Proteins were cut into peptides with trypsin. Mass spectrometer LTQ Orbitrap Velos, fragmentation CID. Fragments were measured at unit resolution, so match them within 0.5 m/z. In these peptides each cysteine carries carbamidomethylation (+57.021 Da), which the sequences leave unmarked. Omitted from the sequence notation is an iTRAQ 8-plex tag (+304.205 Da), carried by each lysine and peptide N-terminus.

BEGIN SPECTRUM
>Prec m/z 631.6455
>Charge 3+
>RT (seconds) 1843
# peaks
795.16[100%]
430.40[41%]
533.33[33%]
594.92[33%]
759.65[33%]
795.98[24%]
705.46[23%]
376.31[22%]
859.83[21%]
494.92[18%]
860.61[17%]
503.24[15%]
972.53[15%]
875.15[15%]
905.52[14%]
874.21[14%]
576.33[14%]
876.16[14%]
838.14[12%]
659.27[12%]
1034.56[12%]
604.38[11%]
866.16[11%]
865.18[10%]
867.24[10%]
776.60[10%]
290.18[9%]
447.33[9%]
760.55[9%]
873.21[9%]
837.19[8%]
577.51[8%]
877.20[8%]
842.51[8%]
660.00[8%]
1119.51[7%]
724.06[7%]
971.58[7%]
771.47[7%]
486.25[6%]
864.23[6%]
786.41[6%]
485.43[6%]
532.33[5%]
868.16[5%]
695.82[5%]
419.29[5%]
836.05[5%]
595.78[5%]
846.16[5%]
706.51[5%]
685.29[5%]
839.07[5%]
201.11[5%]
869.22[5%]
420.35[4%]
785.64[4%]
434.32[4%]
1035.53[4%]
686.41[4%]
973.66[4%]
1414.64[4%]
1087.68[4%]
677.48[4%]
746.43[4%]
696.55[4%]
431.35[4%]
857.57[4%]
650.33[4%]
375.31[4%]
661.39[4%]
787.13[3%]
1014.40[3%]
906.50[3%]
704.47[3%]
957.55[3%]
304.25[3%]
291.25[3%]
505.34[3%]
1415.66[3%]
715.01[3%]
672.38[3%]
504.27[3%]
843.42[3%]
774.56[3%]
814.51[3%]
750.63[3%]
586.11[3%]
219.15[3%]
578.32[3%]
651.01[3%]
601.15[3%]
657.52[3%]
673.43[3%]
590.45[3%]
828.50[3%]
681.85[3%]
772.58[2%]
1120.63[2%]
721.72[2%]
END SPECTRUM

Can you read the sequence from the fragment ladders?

The precursor, m/z 631.6455 with charge state 3+, has neutral mass 1891.915 Da.

Start at 19.018 (water plus a proton) and follow the y series from the C-terminus:
y2 304.25: +285.23 = a gap that fits E + R, or V + W (order open)
y3 375.31: +71.06 = A
y4 503.24: +127.93 = Q
MH+ exceeds the last y ion by 1389.68, corresponding to a gap of unknown composition

Start at 1.007 (a proton) and follow the b series from the N-terminus:
b1 376.31: +375.30 = A with the terminal +304.21
b2 447.33: +71.02 = A
b3 576.33: +129.00 = E
b4 705.46: +129.13 = E
b5 776.60: +71.14 = A
b6 905.52: +128.92 = E
b7 1034.56: +129.04 = E

Joining the ladders at b 1034.56 and y 503.24: 356.13 = a gap of unknown composition

Reading, N- to C-terminus: AAEEAEE{356.13}QA{285.23} (unresolved stretches are given as masses).

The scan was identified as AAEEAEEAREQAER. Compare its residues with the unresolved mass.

356.13: ARE, 356.181 by calculation
285.23: ER, 285.144 by calculation
Whole peptide: calculated 1891.918 Da, measured 1891.915.

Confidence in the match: confident
Ions assigned: y2 = 304.25 | y3 = 375.31 | b1 = 376.31 | y7 2+ = 430.40 | b2 = 447.33 | y8 2+ = 494.92 | y4 = 503.24 | y4 iso1 = 504.27 | b3 = 576.33 | y10 2+ = 594.92 | y11 2+ = 659.27 | b4 = 705.46 | b4 iso1 = 706.51 | y12 2+ = 724.06 | y13 2+ = 759.65 | y6-NH3 = 771.47 | y6-NH3 iso1 = 772.58 | b5 = 776.60 | b12 2+ = 795.16 | y7-NH3 = 842.51 | y7-NH3 iso1 = 843.42 | b13 2+ = 859.83 | b6 = 905.52 | b6 iso1 = 906.50 | b7 = 1034.56 | b7 iso1 = 1035.53